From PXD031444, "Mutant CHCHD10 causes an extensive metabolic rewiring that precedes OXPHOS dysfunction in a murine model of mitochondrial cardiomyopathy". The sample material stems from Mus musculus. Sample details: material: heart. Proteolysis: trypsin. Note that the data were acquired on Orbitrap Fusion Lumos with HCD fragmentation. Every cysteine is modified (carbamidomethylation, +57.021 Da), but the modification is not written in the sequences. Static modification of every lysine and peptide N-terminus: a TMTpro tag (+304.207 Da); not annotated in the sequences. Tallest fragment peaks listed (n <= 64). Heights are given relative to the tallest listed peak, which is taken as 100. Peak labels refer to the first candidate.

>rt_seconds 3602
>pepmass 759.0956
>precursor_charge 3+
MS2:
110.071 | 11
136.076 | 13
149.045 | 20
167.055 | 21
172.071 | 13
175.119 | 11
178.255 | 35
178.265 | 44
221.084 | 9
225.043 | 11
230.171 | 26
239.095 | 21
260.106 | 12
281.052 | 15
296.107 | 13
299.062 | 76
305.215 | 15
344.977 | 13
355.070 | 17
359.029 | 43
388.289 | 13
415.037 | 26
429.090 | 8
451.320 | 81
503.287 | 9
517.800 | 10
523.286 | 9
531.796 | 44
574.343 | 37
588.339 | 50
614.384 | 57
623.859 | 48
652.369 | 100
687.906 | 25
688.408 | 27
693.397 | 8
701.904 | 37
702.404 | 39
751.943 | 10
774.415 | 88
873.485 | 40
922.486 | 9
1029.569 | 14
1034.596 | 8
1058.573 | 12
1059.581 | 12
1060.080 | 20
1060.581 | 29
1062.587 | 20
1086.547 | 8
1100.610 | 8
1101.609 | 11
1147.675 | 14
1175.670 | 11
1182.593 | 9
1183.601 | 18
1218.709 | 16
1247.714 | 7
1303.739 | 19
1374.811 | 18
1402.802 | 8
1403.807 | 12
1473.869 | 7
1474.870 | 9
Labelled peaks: {"136.08": "Imm-Y", "172.07": "NG internal", "260.11": "VC internal", "305.22": "intact tag", "451.32": "y1", "503.29": "b6++", "523.29": "b7-NH3++", "531.80": "b7++", "588.34": "b8++", "614.38": "y2", "623.86": "b9++", "652.37": "b10++", "701.90": "b11++", "702.40": "b11++ isotope", "774.42": "y3", "873.49": "y4", "1029.57": "y6", "1034.60": "a7", "1062.59": "b7", "1100.61": "y7", "1101.61": "y7 isotope", "1147.68": "a8", "1175.67": "b8", "1303.74": "b10", "1374.81": "a11", "1402.80": "b11", "1403.81": "b11 isotope"}
Proposed sequence: RTELSNGLAGVVCYK (99%)
PTMs: only the fixed ones
Elemental formula: C87[13C]14H169N23[15N]4O29S
Calculated mass: 2274.2651 Da
Error: -0.1 ppm
Bonds covered: 9 of 14
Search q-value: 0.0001
Source protein: Complement factor I (Cfi, Q61129)
Position in protein: 207-221
Taxon: Mus musculus